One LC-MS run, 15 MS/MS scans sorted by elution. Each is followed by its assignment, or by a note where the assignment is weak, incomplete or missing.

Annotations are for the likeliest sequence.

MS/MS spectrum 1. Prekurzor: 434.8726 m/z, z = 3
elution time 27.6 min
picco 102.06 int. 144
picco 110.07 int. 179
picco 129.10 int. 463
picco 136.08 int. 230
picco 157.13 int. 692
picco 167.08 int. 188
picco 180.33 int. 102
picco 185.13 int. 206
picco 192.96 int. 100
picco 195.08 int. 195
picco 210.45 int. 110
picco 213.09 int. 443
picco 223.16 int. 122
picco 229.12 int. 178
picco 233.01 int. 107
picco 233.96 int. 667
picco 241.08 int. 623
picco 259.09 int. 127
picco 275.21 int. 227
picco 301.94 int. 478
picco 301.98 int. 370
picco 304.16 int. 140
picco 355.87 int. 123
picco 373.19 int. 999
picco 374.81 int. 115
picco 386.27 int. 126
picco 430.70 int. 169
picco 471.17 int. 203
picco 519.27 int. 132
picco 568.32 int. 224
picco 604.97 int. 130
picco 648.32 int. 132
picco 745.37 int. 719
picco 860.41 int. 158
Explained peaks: y2 +KK 275.21, y4 +ED 519.27, y5 +E 648.32, y6 +P 745.37, y6²⁺ 373.19, y7 +D 860.41, y7²⁺ 430.70, b2 +EE 259.09, y1-H2O 129.10, b2-H2O 241.08, a1 102.06, int(DPEE) 471.17
Putative peptide: EEAIDPEEDKK
Est. probability: 99%
Error: -2.1 ppm
Bonds covered: 6 of 10

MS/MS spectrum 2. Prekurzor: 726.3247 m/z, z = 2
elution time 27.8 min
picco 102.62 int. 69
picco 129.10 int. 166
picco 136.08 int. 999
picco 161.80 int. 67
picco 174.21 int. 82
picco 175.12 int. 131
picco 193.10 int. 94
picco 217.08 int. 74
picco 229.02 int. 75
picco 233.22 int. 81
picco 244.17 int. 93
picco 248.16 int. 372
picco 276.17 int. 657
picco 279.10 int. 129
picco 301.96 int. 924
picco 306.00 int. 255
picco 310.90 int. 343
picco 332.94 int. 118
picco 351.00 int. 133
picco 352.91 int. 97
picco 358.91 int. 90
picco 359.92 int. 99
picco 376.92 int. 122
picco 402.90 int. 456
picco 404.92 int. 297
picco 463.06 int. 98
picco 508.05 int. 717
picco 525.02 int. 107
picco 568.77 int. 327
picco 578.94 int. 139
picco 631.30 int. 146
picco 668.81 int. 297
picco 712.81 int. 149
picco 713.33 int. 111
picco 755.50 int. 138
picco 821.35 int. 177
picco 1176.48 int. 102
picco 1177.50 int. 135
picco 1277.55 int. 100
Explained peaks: y1 +R 175.12, y2 +T 276.17, y5 +PEE 631.30, y9²⁺ 568.77, y11²⁺ +AE 668.81, b7 821.35, b10 +PEE 1176.48, b11 +T 1277.55, imm. Y 136.08
Putative peptide: DAEYRGEPEETR
Est. probability: 90%
Error: +1.6 ppm
Bonds covered: 5 of 11

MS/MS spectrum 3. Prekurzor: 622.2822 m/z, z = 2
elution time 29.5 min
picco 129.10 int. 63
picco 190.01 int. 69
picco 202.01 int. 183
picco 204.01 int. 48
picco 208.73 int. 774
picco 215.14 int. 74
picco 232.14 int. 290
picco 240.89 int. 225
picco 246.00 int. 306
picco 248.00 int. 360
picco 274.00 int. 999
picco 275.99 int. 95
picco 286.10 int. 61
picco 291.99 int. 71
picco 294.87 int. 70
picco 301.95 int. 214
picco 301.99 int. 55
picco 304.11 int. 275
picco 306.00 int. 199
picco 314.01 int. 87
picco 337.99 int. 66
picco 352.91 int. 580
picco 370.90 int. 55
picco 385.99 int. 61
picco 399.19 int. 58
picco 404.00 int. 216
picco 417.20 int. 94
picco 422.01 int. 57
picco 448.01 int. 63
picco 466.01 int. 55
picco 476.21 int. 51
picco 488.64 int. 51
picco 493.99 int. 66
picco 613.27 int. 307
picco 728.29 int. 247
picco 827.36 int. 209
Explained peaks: y2 +GR 232.14, y4 +ED 476.21, y5 +H 613.27, y6 +D 728.29, y7 +V 827.36, b3 +SDT 304.11, b4 +L 417.20, b3-H2O 286.10, b4-H2O 399.19
Putative peptide: SDTLVDHEDGR
Est. probability: 99%
Error: +1.8 ppm
Bonds covered: 6 of 10

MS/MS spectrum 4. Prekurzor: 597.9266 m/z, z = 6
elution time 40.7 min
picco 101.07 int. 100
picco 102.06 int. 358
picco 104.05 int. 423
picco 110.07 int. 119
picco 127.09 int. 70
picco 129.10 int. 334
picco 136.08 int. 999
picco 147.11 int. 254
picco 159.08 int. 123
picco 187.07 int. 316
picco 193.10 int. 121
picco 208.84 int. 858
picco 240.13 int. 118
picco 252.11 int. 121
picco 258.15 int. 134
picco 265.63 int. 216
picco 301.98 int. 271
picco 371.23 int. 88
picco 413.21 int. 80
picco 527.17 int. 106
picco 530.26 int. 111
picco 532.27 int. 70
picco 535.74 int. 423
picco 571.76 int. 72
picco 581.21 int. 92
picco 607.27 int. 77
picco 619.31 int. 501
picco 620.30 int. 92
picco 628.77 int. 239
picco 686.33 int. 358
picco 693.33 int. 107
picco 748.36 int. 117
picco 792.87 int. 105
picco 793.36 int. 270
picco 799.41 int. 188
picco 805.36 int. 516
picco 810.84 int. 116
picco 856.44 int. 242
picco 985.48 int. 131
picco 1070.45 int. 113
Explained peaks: y1 +K 147.11, y3 +HE 413.21, y7 793.36, y10 +GGY 1070.45, y10²⁺ 535.74, b2 +EK 258.15, b3 +L 371.23, b7 799.41, b13²⁺ 693.33, b15²⁺ +QA 792.87, y1-H2O 129.10, y4-H2O 532.27, b2-H2O 240.13, b14-H2O²⁺ 748.36, a1 102.06, int(GE-CO) 159.08, int(GE) 187.07, imm. Q 101.07, imm. M 104.05, imm. H 110.07, imm. Y 136.08
Putative peptide: EKLPGHHDQSGQAQAM[+15.9949]GGMGSGYDGGGYGGEHHEK
Est. probability: 50%
Runners-up: EKLPGHHDQSGQAQAMGGM[+15.9949]GSGYDGGGYGGEHHEK (40%)
Too few site-determining ions to place the modification firmly.

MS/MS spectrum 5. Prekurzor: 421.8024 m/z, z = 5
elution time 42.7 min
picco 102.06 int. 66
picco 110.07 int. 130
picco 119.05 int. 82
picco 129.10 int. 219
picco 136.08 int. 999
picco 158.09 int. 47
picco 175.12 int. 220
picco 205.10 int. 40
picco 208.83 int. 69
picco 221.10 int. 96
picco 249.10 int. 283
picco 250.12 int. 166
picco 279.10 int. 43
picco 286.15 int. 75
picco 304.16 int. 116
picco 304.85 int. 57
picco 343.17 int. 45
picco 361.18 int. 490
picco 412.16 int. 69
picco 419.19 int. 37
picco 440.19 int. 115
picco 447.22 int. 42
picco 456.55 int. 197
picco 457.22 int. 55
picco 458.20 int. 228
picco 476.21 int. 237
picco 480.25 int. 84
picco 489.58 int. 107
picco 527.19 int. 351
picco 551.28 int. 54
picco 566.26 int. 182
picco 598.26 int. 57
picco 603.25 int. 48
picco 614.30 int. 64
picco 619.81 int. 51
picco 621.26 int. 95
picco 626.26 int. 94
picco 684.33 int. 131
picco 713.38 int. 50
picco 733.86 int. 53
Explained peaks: y1 +R 175.12, y2 +E 304.16, y3 +G 361.18, y4 +D 476.21, b2 +[-17.0265]-QH 249.10, b3 +Y 412.16, b4 +D 527.19, b5 +V 626.26, b9²⁺ 551.28, b10²⁺ +H 619.81, b11²⁺ +E 684.33, b11³⁺ 456.55, b12²⁺ +V 733.86, b12³⁺ 489.58, y1-NH3 158.09, y2-H2O 286.15, y3-H2O 343.17, y4-H2O 458.20, y5-H2O 621.26, a2 221.10, a5 598.26, int(YD) 279.10, int(PIHHE) 614.30, int(PIHHEV) 713.38, imm. E 102.06, imm. H 110.07, imm. Y 136.08
Putative peptide: [-17.0265]-QHYDVKPIHHEVYDGER
Est. probability: 99%
Error: -0.3 ppm
Bonds covered: 12 of 16

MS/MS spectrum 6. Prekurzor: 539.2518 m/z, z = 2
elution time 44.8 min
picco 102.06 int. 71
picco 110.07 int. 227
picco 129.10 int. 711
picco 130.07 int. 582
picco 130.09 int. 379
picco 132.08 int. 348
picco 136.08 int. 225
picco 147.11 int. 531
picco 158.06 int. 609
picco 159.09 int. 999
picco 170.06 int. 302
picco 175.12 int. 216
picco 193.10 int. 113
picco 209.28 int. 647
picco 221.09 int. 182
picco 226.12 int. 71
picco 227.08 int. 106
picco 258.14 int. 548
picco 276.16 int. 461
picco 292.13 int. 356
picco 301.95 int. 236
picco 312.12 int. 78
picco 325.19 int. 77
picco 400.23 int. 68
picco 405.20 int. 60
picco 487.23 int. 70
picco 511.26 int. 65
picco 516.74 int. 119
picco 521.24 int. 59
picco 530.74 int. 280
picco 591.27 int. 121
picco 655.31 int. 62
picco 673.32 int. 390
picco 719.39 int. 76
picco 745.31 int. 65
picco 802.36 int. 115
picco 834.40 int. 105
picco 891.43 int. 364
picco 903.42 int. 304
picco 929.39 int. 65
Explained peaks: y1 +K 147.11, y2 +E 276.16, y3 +E 405.20, y4 +W 591.27, y5 +K 719.39, y6 +D 834.40, y7 +G 891.43, b4 487.23, b5 +W 673.32, b6 +E 802.36, y1-H2O 129.10, y1-NH3 130.09, y2-H2O 258.14, b5-H2O 655.31, precursor-NH3²⁺ 530.74, imm. E 102.06, imm. W 159.09
Putative peptide: WGDKWEEK
Est. probability: 99%
Error: -3.4 ppm
Bonds covered: 7 of 7

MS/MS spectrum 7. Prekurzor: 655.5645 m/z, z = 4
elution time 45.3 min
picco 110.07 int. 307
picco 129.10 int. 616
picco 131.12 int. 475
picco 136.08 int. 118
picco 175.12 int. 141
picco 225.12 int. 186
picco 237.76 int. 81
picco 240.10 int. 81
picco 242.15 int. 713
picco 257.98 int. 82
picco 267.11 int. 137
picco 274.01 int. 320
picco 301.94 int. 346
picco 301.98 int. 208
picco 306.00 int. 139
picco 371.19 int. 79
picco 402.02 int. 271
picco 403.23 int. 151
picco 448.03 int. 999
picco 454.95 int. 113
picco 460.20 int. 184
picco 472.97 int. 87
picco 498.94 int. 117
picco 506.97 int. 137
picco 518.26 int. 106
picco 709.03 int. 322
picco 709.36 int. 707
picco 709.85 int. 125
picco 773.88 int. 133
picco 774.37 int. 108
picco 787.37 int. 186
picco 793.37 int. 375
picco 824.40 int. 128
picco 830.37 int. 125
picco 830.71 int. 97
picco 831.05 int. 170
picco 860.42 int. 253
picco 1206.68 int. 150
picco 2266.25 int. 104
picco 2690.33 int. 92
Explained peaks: y1 +R 175.12, y3 +VE 403.23, y4 +D 518.26, y12²⁺ 709.36, y13²⁺ +E 773.88, y14²⁺ +T 824.40, y21³⁺ 793.37, b2 +LQ 242.15, b3 +E 371.19, b2-NH3 225.12
Putative peptide: LQEGSKEEATESERPETSLDVER
Est. probability: 90%
Error: -0.7 ppm
Bonds covered: 8 of 22

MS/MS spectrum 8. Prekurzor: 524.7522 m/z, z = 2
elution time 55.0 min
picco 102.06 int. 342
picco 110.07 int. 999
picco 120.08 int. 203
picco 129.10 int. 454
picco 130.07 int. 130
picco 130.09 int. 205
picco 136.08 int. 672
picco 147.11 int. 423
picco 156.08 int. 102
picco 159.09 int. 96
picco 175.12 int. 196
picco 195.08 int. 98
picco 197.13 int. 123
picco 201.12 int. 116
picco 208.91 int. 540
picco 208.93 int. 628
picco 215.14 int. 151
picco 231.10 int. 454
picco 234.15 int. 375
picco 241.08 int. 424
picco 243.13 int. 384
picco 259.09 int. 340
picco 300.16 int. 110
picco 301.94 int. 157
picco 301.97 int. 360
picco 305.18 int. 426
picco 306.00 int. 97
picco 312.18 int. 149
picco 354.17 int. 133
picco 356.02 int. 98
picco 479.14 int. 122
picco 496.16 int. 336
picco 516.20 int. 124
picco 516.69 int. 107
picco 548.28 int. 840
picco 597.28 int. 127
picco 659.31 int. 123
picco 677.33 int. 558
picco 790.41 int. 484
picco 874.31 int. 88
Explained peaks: y1 +K 147.11, y2 +S 234.15, y3 +A 305.18, y5 +GW 548.28, y6 +E 677.33, y7 +L 790.41, b2 +EE 259.09, y1-H2O 129.10, y1-NH3 130.09, y6-H2O 659.31, b2-H2O 241.08, b3-H2O 354.17, a1 102.06, a2 231.10, int(EL-CO) 215.14, int(EL) 243.13, int(LEG) 300.16, imm. W 159.09
Putative peptide: EELEGWASK
Est. probability: 99%
Error: +2.4 ppm
Bonds covered: 6 of 8

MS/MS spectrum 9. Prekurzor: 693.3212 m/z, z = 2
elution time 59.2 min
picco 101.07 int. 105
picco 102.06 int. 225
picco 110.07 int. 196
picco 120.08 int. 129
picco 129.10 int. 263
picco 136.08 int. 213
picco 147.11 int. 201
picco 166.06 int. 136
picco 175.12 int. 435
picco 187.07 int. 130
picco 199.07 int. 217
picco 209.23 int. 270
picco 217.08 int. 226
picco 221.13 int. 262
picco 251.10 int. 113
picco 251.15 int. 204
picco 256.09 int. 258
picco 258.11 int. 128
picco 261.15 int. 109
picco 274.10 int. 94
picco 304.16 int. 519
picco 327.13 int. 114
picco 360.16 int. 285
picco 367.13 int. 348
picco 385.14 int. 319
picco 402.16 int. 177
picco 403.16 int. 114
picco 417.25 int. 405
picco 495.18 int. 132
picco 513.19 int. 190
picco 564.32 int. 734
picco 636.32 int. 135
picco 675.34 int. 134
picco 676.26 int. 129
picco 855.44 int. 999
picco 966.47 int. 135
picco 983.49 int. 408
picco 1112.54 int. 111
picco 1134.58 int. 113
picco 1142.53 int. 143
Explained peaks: y1 +R 175.12, y2 +E 304.16, y3 +I 417.25, y4 +F 564.32, y6 +YQ 855.44, y7 +Q 983.49, y8 +E 1112.54, b2 +EG 187.07, b3 +S 274.10, y5-NH3 675.34, y7-NH3 966.47, b3-H2O 256.09, b4-H2O 385.14, b5-H2O 513.19, b6-H2O 676.26, a1 102.06, int(SE-H2O) 199.07, int(SE) 217.08, int(EQ) 258.11, int(GSEQ) 402.16, imm. Q 101.07, imm. F 120.08, imm. Y 136.08
Putative peptide: EGSEQYQFIER
Est. probability: 99%
Error: +1.4 ppm
Bonds covered: 8 of 10

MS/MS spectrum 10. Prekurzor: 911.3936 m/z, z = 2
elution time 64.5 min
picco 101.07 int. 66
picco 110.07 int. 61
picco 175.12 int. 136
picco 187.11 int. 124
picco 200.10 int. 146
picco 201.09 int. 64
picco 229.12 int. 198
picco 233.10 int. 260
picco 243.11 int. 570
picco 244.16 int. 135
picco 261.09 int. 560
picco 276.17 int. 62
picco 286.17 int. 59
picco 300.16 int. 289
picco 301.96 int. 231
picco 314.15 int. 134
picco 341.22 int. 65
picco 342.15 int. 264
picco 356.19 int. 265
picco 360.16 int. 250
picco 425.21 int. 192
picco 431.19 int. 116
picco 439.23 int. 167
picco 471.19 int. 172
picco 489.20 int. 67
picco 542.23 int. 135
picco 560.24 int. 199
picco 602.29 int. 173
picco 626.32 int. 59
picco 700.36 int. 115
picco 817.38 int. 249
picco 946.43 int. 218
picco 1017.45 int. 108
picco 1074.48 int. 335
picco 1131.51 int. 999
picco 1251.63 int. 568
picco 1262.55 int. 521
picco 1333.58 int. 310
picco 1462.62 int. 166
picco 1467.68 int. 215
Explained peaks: y1 +R 175.12, y2 +T 276.17, y3 +Y 439.23, y4 +Y 602.29, y6 +SQ 817.38, y7 +E 946.43, y9 +GA 1074.48, y10 +G 1131.51, y11 +M 1262.55, y12 +A 1333.58, y13 +E 1462.62, b2 +EM 261.09, b3 +V 360.16, b4 +E 489.20, b5 +A 560.24, b3-H2O 342.15, b4-H2O 471.19, b5-H2O 542.23, a2 233.10, int(EA) 201.09, int(VE) 229.12, int(VEA) 300.16, int(MVEA) 431.19, imm. Q 101.07
Putative peptide: EMVEAMGGAESQYYTR
Est. probability: 99%
Error: +0.9 ppm
Bonds covered: 12 of 15

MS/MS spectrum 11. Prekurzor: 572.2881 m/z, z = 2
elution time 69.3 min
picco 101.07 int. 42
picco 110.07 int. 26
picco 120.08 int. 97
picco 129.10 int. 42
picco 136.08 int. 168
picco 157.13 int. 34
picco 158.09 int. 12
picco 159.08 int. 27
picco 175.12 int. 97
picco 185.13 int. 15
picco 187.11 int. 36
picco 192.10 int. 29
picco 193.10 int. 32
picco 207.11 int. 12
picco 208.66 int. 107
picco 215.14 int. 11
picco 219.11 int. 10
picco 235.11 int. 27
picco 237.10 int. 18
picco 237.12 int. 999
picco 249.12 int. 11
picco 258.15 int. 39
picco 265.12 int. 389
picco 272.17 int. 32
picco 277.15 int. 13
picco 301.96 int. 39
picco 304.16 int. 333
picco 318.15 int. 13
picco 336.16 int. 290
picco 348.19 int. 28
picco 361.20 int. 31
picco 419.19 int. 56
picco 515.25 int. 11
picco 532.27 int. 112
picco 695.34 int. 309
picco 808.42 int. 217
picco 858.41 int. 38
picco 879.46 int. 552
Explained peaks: y1 +R 175.12, y2 +E 304.16, y3 +D 419.19, y4 +L 532.27, y5 +Y 695.34, y6 +L 808.42, y7 +A 879.46, b2 +TY 265.12, b3 +A 336.16, y1-NH3 158.09, y4-NH3 515.25, b3-H2O 318.15, a2 237.12, int(AL-CO) 157.13, int(AL) 185.13, int(YA-CO) 207.11, int(YA) 235.11, int(LY) 277.15, int(YAL) 348.19, imm. Y 136.08
Putative peptide: TYALYLDER
Est. probability: 99%
Error: +0.7 ppm
Bonds covered: 7 of 8

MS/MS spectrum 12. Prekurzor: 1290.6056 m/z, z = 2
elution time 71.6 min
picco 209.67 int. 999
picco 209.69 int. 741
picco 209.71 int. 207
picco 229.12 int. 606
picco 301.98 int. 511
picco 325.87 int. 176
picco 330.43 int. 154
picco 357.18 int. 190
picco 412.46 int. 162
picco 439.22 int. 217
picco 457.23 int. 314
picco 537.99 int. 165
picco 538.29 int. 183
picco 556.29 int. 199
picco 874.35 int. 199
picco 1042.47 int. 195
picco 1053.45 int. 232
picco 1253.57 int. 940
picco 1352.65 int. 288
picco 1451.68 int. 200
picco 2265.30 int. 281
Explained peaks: y9 1053.45, y11 +SL 1253.57, y12 +V 1352.65, y13 +V 1451.68, b2 +EV 229.12, b4 +VE 457.23, b5 +V 556.29, b9 1042.47, b4-H2O 439.22, b5-H2O 538.29, int(EVQ) 357.18
Putative peptide: EVVEVQDDQSVVSLM[+15.9949]SNDSDLQK
Est. probability: 90%
Error: +2.2 ppm
Bonds covered: 8 of 22

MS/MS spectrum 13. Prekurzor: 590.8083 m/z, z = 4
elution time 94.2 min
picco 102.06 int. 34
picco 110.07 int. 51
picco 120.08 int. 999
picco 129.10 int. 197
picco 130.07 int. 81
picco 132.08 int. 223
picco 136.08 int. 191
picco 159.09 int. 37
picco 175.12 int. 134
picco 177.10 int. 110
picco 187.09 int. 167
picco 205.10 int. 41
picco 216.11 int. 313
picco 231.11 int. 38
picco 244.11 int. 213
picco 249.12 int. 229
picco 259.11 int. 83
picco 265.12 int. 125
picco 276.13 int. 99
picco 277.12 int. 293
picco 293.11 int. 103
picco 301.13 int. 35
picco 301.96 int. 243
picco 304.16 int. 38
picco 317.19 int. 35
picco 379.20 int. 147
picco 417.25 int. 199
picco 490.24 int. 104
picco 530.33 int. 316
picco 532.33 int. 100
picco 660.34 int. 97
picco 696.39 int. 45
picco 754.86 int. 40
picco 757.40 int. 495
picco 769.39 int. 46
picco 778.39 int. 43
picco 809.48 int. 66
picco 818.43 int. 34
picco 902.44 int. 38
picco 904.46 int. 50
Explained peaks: y1 +R 175.12, y2 +E 304.16, y3 +I 417.25, y4 +L 530.33, b13²⁺ 778.39, b13-H2O²⁺ 769.39, imm. E 102.06, imm. H 110.07, imm. F 120.08
Putative peptide: KLLDVTETIHEEM[+15.9949]FQLIER
Est. probability: 90%
Error: -2.2 ppm
Bonds covered: 5 of 18
Protein match: Transmembrane emp24 domain-containing protein p24delta11 (At3g29070, Q9LJV9)

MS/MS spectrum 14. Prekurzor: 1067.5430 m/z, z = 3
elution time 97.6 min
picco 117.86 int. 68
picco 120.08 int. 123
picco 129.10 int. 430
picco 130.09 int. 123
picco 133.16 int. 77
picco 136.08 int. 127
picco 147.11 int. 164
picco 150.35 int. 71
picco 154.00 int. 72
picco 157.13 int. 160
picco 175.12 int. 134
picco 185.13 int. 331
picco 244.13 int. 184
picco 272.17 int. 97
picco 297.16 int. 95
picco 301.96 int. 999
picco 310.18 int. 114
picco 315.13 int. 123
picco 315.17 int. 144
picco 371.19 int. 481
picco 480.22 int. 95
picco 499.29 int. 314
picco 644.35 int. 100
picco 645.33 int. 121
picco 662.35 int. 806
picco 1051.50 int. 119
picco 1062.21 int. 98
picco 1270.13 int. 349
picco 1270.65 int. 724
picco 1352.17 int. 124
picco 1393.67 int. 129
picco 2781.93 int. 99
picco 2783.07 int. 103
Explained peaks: y1 +K 147.11, y2 +Y 310.18, y5 +STF 645.33, y9 1051.50, y13 1393.67, y23²⁺ 1270.13, b2 +AL 185.13, b4 +AD 371.19, b5 +K 499.29, b6 +Y 662.35, y1-H2O 129.10, y1-NH3 130.09, a2 157.13, int(DK) 244.13, int(ADK) 315.17, imm. F 120.08, imm. Y 136.08
Putative peptide: ALADKYPEENLLLVTHGEGVGTTFSTFYK
Est. probability: 90%
Error: -0.2 ppm
Bonds covered: 9 of 28

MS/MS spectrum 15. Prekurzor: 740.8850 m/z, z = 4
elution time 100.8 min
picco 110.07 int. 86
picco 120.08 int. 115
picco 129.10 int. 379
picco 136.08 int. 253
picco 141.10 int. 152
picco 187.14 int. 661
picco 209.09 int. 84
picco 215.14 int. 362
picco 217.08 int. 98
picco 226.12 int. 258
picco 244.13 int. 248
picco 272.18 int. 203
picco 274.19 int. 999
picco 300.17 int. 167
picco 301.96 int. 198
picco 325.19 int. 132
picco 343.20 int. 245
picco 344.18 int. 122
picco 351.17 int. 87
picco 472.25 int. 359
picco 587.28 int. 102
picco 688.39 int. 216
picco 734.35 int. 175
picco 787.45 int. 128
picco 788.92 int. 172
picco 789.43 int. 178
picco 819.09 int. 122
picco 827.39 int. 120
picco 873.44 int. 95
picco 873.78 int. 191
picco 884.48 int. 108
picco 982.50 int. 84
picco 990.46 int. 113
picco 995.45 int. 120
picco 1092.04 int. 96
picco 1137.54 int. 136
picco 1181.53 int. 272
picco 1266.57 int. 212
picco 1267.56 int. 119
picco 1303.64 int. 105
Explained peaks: y2 +VR 274.19, y12²⁺ 788.92, y20³⁺ 819.09, y21³⁺ +Y 873.44, b2 +DK 244.13, b3 +V 343.20, b2-H2O 226.12, b3-H2O 325.19, imm. H 110.07, imm. F 120.08, imm. Y 136.08, y21³⁺ 13C 873.78
Putative peptide: DKVYPEGTHLMIPWFERPVIYDVR
Est. probability: 60%

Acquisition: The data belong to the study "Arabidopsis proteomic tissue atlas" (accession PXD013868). Source species: Arabidopsis thaliana. Sample details: strain: Columbia-0; genotype: wild type. Protein cleavage by trypsin. The fragmentation method was HCD, and the measurements were made on Q Exactive HF.